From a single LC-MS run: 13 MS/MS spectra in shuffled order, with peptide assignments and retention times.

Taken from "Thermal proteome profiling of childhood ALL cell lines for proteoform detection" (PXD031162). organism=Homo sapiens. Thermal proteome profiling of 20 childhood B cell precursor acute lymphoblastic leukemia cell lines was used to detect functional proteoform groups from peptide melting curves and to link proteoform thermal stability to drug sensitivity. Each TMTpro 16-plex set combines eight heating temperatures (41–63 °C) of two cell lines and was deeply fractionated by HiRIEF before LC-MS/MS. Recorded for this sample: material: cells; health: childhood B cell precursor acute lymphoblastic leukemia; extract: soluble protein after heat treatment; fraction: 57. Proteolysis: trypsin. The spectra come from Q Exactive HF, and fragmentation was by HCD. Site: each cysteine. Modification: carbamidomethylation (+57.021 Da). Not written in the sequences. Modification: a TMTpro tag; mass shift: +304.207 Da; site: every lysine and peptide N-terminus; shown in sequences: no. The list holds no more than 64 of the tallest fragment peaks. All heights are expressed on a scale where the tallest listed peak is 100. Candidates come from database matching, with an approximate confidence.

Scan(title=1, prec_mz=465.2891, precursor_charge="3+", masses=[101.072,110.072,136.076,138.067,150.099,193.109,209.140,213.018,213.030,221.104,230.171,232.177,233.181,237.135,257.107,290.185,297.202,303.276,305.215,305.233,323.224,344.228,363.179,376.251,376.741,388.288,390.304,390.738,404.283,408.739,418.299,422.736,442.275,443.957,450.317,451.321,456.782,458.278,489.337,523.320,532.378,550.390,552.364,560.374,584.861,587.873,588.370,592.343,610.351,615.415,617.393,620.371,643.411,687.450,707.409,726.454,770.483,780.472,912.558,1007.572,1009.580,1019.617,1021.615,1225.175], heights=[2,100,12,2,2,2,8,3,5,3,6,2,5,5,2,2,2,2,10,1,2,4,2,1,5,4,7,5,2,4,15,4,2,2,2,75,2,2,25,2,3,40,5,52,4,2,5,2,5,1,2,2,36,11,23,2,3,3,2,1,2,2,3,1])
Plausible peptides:
  IAAM(ox)HVK (confidence 0.98)
Peaks accounted for: 110.072 (imm H), 209.140 (int HV-CO), 237.135 (int HV), 305.215 (whole tag), 344.228 (y3^2), 390.304 (a1), 418.299 (b1), 422.736 (b5^2), 443.957 (p-CH4SO^3), 451.321 (y1), 489.337 (b2), 532.378 (a3), 550.390 (y2), 560.374 (b3), 643.411 (b4-CH4SO), 687.450 (y3), 707.409 (b4), 770.483 (y4-CH4SO), 780.472 (b5-CH4SO), 912.558 (y6-CH4SO)
RT: 24.2 min

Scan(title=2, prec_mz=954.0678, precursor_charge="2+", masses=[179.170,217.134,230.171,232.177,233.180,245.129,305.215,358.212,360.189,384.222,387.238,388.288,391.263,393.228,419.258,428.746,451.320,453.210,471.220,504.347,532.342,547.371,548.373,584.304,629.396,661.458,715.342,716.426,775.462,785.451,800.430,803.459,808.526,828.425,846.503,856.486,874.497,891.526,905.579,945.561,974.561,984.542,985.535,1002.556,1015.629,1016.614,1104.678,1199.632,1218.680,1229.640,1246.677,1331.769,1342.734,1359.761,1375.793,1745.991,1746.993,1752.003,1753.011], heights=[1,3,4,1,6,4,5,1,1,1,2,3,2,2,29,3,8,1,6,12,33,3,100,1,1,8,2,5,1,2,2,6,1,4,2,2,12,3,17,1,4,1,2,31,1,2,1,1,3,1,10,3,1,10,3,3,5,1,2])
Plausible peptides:
  NLPSSAQPFIPK (confidence 0.99)
Peaks accounted for: 217.134 (int PF-CO), 245.129 (int PF), 305.215 (whole tag), 358.212 (int PFI), 391.263 (a1), 419.258 (b1), 451.320 (y1), 471.220 (int PSSAQ), 504.347 (a2), 532.342 (b2), 548.373 (y2), 629.396 (b3), 661.458 (y3), 716.426 (b4), 775.462 (a5), 785.451 (b5-H2O), 803.459 (b5), 808.526 (y4), 846.503 (a6), 856.486 (b6-H2O), 874.497 (b6), 905.579 (y5), 945.561 (p-NH3^2), 974.561 (a7), 984.542 (b7-H2O), 985.535 (b7-NH3), 1002.556 (b7), 1016.614 (y6-NH3), 1104.678 (y7), 1218.680 (a9), 1229.640 (b9-NH3), 1246.677 (b9), 1331.769 (a10), 1342.734 (b10-NH3), 1359.761 (b10), 1375.793 (y10)
RT: 43.8 min

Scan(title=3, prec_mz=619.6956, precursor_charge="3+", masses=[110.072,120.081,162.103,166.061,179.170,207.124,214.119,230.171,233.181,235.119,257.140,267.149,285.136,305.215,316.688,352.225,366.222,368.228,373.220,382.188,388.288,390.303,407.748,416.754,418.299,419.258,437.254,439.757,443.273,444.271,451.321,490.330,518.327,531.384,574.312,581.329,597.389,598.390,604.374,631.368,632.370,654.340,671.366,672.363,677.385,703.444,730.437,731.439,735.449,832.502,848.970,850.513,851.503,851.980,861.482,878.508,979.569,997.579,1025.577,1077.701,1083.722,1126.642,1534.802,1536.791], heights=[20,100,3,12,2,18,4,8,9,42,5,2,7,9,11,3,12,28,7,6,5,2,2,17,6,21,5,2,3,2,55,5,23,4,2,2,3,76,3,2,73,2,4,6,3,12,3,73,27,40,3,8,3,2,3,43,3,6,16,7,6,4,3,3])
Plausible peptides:
  NVNVFFPHFK (confidence 0.99)
Peaks accounted for: 110.072 (imm H), 120.081 (imm F), 207.124 (int PH-CO), 214.119 (int VN), 235.119 (int PH), 257.140 (int HF-CO), 285.136 (int HF), 305.215 (whole tag), 368.228 (y3^2), 382.188 (int FPH), 416.754 (y4^2), 419.258 (b1), 451.321 (y1), 490.330 (a2), 518.327 (b2), 598.390 (y2), 604.374 (a3), 632.370 (b3), 703.444 (a4), 731.439 (b4), 735.449 (y3), 832.502 (y4), 850.513 (a5), 861.482 (b5-NH3), 878.508 (b5), 979.569 (y5), 997.579 (a6), 1025.577 (b6), 1126.642 (y6)
RT: 46.1 min

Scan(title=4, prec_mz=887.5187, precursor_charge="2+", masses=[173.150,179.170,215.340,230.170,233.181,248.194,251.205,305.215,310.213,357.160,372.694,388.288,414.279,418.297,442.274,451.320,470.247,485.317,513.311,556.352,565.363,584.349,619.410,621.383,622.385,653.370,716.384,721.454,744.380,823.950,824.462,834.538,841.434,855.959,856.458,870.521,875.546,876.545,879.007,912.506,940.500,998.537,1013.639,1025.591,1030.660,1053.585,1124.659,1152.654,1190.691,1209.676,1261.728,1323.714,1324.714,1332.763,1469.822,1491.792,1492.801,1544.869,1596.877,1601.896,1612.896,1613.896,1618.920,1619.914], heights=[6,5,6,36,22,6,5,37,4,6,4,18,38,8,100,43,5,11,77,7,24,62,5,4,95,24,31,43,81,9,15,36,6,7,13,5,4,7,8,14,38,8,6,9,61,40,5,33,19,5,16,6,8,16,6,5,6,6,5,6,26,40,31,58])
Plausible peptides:
  HAACPVLVGNK (confidence 0.99)
Peaks accounted for: 305.215 (whole tag), 310.213 (int PVL), 357.160 (int CPV), 414.279 (a1), 442.274 (b1), 451.320 (y1), 470.247 (int CPVL), 485.317 (a2), 513.311 (b2), 556.352 (a3), 565.363 (y2), 584.349 (b3), 622.385 (y3), 716.384 (a4), 721.454 (y4), 744.380 (b4), 834.538 (y5), 841.434 (b5), 879.007 (p-NH3^2), 912.506 (a6), 940.500 (b6), 1013.639 (y7-NH3), 1025.591 (a7), 1030.660 (y7), 1053.585 (b7), 1124.659 (a8), 1152.654 (b8), 1190.691 (y8), 1209.676 (b9), 1261.728 (y9), 1323.714 (b10), 1324.714 (b10 iso1), 1332.763 (y10)
RT: 27.8 min

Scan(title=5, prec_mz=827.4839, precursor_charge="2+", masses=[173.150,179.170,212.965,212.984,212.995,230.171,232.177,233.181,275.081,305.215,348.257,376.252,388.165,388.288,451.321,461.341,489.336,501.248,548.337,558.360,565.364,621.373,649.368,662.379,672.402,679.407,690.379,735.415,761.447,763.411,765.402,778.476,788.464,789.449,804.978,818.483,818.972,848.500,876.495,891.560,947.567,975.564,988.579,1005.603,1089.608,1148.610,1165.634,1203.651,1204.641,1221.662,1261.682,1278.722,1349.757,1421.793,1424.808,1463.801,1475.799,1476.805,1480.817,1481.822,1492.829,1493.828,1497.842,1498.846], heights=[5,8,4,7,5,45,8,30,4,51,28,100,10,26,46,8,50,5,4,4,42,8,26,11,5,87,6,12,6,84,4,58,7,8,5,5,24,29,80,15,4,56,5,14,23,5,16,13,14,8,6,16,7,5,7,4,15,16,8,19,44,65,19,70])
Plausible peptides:
  ALCNIVNNK (confidence 0.99)
Peaks accounted for: 275.081 (int CN), 305.215 (whole tag), 348.257 (a1), 376.252 (b1), 388.165 (int LCN), 451.321 (y1), 461.341 (a2), 489.336 (b2), 501.248 (int LCNI), 548.337 (y2-NH3), 565.364 (y2), 621.373 (a3), 649.368 (b3), 662.379 (y3-NH3), 679.407 (y3), 735.415 (a4), 761.447 (y4-NH3), 763.411 (b4), 778.476 (y4), 818.483 (p-H2O^2), 818.972 (p-NH3^2), 848.500 (a5), 876.495 (b5), 891.560 (y5), 947.567 (a6), 975.564 (b6), 988.579 (y6-NH3), 1005.603 (y6), 1089.608 (b7), 1148.610 (y7-NH3), 1165.634 (y7), 1203.651 (b8), 1261.682 (y8-NH3), 1278.722 (y8)
RT: 38.2 min

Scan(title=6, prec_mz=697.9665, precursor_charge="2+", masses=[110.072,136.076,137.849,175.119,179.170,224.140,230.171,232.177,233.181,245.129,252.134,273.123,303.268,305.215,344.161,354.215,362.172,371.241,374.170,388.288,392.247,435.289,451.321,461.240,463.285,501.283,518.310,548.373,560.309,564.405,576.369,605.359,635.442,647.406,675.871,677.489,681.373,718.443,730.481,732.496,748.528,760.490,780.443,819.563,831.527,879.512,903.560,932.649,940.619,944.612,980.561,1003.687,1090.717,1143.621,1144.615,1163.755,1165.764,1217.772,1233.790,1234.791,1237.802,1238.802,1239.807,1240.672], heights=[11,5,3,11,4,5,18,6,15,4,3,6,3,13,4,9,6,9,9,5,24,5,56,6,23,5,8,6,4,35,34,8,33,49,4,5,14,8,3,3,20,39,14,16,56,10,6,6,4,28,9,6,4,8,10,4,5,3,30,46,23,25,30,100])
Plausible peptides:
  SALALAIK (confidence 0.99)
Peaks accounted for: 305.215 (whole tag), 392.247 (b1), 435.289 (a2), 451.321 (y1), 463.285 (b2), 548.373 (a3), 564.405 (y2), 576.369 (b3), 635.442 (y3), 647.406 (b4), 732.496 (a5), 748.528 (y4), 760.490 (b5), 819.563 (y5), 831.527 (b6), 932.649 (y6), 944.612 (b7), 1003.687 (y7)
RT: 44.8 min

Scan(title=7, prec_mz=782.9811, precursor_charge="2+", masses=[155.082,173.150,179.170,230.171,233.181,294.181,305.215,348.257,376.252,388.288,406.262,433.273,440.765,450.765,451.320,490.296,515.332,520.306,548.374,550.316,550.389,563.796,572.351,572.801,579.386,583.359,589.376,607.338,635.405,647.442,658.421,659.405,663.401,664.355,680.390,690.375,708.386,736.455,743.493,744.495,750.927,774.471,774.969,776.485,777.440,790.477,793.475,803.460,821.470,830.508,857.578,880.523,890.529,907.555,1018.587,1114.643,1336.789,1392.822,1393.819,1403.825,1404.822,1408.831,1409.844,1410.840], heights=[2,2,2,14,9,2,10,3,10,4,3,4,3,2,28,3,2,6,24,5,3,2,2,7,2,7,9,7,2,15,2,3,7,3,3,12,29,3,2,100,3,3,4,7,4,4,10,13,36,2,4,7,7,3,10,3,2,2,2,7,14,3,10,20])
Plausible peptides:
  AGSSTLPPVK (confidence 0.99)
Peaks accounted for: 294.181 (int PPV), 305.215 (whole tag), 348.257 (a1), 376.252 (b1), 433.273 (b2), 451.320 (y1), 520.306 (b3), 550.389 (y2), 607.338 (b4), 647.442 (y3), 680.390 (a5), 690.375 (b5-H2O), 708.386 (b5), 744.495 (y4), 774.471 (p-NH3^2), 774.969 (p-NH3^2 iso1), 793.475 (a6), 803.460 (b6-H2O), 821.470 (b6), 857.578 (y5), 1114.643 (b9)
RT: 33.7 min

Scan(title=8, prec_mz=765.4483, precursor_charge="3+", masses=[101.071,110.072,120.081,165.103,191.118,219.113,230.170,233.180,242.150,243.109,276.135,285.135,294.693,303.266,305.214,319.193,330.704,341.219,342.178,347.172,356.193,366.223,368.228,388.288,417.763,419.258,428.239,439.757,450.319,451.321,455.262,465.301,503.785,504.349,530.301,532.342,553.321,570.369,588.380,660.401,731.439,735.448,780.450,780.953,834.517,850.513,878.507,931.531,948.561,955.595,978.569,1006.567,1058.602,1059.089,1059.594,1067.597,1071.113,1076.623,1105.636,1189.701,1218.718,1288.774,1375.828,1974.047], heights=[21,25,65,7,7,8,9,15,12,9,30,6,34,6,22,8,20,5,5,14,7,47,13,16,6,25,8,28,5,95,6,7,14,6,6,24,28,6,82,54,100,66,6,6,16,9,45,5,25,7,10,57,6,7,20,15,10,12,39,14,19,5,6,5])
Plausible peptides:
  NLQAFQVLQNVFHK (confidence 0.99)
Peaks accounted for: 101.071 (imm Q), 110.072 (imm H), 120.081 (imm F), 191.118 (int AF-CO), 219.113 (int AF), 242.150 (int LQ), 243.109 (int QN), 276.135 (int FQ), 285.135 (int FH), 294.693 (y2^2), 305.214 (whole tag), 341.219 (int QVL), 342.178 (int QNV), 347.172 (int QAF), 356.193 (int LQN), 368.228 (y3^2), 417.763 (y4^2), 419.258 (b1), 451.321 (y1), 455.262 (int VLQN), 504.349 (a2), 530.301 (y6-NH3^2), 532.342 (b2), 570.369 (y2-H2O), 588.380 (y2), 660.401 (b3), 731.439 (b4), 735.448 (y3), 834.517 (y4), 850.513 (a5), 878.507 (b5), 931.531 (y5-NH3), 948.561 (y5), 978.569 (a6), 1006.567 (b6), 1059.594 (y6-NH3), 1076.623 (y6), 1105.636 (b7), 1189.701 (y7), 1218.718 (b8), 1288.774 (y8)
RT: 52.9 min

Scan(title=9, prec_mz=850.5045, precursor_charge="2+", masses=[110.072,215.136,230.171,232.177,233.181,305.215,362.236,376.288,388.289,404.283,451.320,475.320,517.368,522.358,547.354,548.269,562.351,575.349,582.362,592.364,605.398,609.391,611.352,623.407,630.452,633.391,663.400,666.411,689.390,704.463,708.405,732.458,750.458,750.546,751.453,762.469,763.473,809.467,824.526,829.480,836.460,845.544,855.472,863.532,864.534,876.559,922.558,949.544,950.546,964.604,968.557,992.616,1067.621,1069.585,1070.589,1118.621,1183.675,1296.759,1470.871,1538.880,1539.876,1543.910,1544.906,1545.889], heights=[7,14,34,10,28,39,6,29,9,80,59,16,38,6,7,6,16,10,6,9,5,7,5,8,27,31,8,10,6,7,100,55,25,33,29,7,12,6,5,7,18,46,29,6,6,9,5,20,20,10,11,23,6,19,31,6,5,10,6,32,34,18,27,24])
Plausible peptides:
  VASAVLFPCK (confidence 0.99)
Peaks accounted for: 305.215 (whole tag), 376.288 (a1), 404.283 (b1), 451.320 (y1), 475.320 (b2), 562.351 (b3), 605.398 (a4), 611.352 (y2), 633.391 (b4), 704.463 (a5), 708.405 (y3), 732.458 (b5), 845.544 (b6), 855.472 (y4), 968.557 (y5), 992.616 (b7), 1067.621 (y6)
Further peaks fit a co-eluting peptide: VSTAVLSITAK/2 at m/z 849.54, with 522.358 (y2), 592.364 (b3), 623.407 (y3), 663.400 (b4), 762.469 (b5)
RT: 47.0 min

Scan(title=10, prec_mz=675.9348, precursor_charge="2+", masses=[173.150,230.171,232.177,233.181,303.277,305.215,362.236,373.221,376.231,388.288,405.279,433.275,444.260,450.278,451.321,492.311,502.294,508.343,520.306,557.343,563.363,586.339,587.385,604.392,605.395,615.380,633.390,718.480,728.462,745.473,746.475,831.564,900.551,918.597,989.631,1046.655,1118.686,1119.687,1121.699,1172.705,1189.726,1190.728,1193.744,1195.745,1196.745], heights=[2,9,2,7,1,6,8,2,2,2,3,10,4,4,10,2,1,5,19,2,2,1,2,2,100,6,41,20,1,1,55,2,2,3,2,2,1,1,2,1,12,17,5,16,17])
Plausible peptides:
  GASLLPGK (confidence 0.99)
Peaks accounted for: 305.215 (whole tag), 362.236 (b1), 405.279 (a2), 433.275 (b2), 451.321 (y1), 492.311 (a3), 502.294 (b3-H2O), 508.343 (y2), 520.306 (b3), 587.385 (y3-H2O), 605.395 (y3), 615.380 (b4-H2O), 633.390 (b4), 718.480 (y4), 728.462 (b5-H2O), 746.475 (b5), 831.564 (y5), 900.551 (b7), 918.597 (y6), 989.631 (y7)
RT: 37.9 min

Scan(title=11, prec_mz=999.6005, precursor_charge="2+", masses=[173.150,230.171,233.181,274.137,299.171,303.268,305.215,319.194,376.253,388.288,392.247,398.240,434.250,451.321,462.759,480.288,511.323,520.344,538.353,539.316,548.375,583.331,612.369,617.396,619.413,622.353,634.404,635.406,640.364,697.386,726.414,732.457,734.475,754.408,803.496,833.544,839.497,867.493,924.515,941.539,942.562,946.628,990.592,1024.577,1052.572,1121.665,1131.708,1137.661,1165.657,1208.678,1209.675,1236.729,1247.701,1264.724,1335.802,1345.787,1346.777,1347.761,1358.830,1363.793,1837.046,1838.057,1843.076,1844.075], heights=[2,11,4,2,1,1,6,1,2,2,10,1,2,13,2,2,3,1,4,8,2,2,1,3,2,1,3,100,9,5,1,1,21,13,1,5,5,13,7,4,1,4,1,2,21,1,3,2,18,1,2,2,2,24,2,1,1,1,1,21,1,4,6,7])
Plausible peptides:
  SFTGGLGQLVVPSK (confidence 0.99)
Peaks accounted for: 299.171 (int LGQ), 305.215 (whole tag), 392.247 (b1), 398.240 (int GQLV), 451.321 (y1), 511.323 (a2), 520.344 (y2-H2O), 538.353 (y2), 539.316 (b2), 612.369 (a3), 617.396 (y3-H2O), 622.353 (b3-H2O), 635.406 (y3), 640.364 (b3), 697.386 (b4), 726.414 (a5), 734.475 (y4), 754.408 (b5), 833.544 (y5), 839.497 (a6), 867.493 (b6), 924.515 (b7), 946.628 (y6), 990.592 (p-H2O^2), 1024.577 (a8), 1052.572 (b8), 1131.708 (y8), 1137.661 (a9), 1165.657 (b9), 1236.729 (a10), 1247.701 (b10-NH3), 1264.724 (b10), 1335.802 (a11), 1345.787 (b11-H2O), 1346.777 (b11-NH3), 1358.830 (y11), 1363.793 (b11)
RT: 49.4 min

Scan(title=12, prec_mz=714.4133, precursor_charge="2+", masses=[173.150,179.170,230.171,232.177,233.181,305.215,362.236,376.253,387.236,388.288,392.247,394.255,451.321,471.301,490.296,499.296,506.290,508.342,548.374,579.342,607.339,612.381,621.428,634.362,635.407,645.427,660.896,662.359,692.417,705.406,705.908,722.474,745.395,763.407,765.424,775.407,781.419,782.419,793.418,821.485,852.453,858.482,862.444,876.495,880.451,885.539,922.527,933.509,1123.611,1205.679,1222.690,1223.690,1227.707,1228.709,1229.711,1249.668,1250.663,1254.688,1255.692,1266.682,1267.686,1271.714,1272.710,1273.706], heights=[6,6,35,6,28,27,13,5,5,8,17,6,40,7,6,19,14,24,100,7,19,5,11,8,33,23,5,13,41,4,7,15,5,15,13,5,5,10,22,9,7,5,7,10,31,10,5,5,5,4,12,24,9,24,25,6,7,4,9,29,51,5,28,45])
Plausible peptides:
  SNTWSPK (confidence 0.99)
Peaks accounted for: 305.215 (whole tag), 392.247 (b1), 451.321 (y1), 506.290 (b2), 548.374 (y2), 579.342 (a3), 607.339 (b3), 635.407 (y3), 705.406 (p-H2O^2), 705.908 (p-H2O^2 iso1), 765.424 (a4), 775.407 (b4-H2O), 793.418 (b4), 821.485 (y4), 852.453 (a5), 862.444 (b5-H2O), 880.451 (b5), 922.527 (y5)
RT: 29.7 min

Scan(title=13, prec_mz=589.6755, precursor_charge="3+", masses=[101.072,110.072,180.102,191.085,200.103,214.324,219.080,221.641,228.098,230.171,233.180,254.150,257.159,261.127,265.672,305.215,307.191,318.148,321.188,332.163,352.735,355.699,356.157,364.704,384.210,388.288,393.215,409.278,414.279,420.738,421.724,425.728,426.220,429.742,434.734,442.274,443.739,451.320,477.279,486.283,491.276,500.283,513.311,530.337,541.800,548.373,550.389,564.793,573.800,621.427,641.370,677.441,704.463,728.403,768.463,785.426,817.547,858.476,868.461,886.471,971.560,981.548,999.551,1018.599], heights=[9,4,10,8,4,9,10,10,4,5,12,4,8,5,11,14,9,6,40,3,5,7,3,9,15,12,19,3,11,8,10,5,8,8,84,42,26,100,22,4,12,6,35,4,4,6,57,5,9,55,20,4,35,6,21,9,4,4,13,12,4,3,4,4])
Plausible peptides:
  HAQSGTIM(ox)AVK (confidence 0.99)
Peaks accounted for: 101.072 (imm Q), 110.072 (imm H), 191.085 (int M(ox)A-CO), 200.103 (int AQ), 219.080 (int M(ox)A), 221.641 (b1^2), 257.159 (b2^2), 261.127 (int IM(ox)), 305.215 (whole tag), 318.148 (int M(ox)AV), 321.188 (b3^2), 332.163 (int IM(ox)A), 355.699 (b4-H2O^2), 364.704 (b4^2), 384.210 (b5-H2O^2), 393.215 (b5^2), 414.279 (a1), 434.734 (b6-H2O^2), 442.274 (b1), 443.739 (b6^2), 451.320 (y1), 491.276 (b7-H2O^2), 500.283 (b7^2), 513.311 (b2), 550.389 (y2), 564.793 (b8-H2O^2), 573.800 (b8^2), 621.427 (y3), 641.370 (b3), 704.463 (y4-CH4SO), 728.403 (b4), 768.463 (y4), 785.426 (b5), 817.547 (y5-CH4SO), 858.476 (a6), 868.461 (b6-H2O), 886.471 (b6), 971.560 (a7), 981.548 (b7-H2O), 999.551 (b7)
RT: 23.7 min